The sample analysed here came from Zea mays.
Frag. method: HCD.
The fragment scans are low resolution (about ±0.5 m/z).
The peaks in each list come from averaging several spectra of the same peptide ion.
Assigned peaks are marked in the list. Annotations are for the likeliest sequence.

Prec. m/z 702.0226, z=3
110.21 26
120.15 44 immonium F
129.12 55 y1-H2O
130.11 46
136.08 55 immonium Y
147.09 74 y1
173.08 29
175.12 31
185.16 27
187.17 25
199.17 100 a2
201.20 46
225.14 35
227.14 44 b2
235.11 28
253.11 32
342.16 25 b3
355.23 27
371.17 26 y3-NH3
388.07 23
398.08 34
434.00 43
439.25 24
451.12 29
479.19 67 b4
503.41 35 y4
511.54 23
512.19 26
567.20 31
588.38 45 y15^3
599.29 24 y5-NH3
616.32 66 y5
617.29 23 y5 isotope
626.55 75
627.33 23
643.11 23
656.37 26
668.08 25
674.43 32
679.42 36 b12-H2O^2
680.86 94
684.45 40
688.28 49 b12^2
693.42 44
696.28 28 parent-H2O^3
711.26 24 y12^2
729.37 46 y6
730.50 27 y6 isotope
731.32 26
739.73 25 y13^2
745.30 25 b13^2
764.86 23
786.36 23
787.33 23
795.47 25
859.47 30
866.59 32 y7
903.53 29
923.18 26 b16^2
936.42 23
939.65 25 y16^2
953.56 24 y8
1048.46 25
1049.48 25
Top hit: LIDHFGM(+15.99)GYTSHILDQIK
Assignment confidence: confident
Modified residues: oxidation on M7
Formula: C95H146N24O28S
Bonds covered: 12 of 17
Order not shown by the fragments: M7-T10, D15-Q16